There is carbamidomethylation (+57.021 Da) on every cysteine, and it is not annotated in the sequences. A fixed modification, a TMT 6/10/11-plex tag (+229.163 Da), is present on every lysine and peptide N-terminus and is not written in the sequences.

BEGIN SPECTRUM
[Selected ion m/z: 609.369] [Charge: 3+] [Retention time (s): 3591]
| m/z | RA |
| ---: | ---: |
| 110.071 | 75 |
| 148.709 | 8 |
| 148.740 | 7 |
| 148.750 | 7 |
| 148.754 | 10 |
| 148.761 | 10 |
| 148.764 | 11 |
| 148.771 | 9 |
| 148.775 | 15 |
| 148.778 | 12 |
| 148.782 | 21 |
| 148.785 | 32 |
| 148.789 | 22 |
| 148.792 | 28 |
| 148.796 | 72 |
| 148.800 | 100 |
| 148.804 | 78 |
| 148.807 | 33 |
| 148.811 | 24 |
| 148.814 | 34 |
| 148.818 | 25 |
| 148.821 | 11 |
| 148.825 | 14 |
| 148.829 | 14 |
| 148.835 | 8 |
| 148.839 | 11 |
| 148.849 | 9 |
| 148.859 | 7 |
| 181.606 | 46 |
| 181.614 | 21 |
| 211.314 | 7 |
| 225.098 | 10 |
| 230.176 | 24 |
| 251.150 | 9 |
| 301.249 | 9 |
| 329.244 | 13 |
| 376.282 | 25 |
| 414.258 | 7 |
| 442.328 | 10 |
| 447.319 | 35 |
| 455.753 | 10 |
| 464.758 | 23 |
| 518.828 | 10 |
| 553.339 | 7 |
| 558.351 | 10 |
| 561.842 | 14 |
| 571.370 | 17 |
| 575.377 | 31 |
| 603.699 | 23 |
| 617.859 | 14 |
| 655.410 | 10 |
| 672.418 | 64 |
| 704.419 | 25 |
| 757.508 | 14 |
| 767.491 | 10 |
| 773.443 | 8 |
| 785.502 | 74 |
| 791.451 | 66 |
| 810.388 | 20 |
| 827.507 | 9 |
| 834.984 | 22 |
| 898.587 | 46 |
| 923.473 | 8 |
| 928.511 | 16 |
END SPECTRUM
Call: VLETILHSEQAK
Match confidence: 99%
PTMs: only the fixed ones; Calculated mass: 1825.0715 Da; Protein match: Selenide, water dikinase (selD, P66794); Position in protein: 25-36; Measured neutral mass: 1825.085 Da; Residues the ladder does not order: none
Peak annotations: 110.071 [imm. H] | 225.098 [internal HS] | 301.249 [a1] | 329.244 [b1] | 376.282 [y1] | 442.328 [b2] | 447.319 [y2] | 455.753 [y6-H2O 2+] | 464.758 [y6 2+] | 558.351 [y3-NH3] | 561.842 [b8 2+] | 571.370 [b3] | 575.377 [y3] | 603.699 [precursor-NH3 3+] | 672.418 [b4] | 704.419 [y4] | 757.508 [a5] | 767.491 [b5-H2O] | 773.443 [y5-H2O] | 785.502 [b5] | 791.451 [y5] | 898.587 [b6] | 928.511 [y6]

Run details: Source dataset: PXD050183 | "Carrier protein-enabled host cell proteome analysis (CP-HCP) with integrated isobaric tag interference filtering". The sample comes from Escherichia coli. Experimental condition: strain: DH5-alpha; material: cell lysate digest; medium: LB broth. Protease for the digest: trypsin. The fragmentation method was HCD, and the measurements were made on Orbitrap Fusion.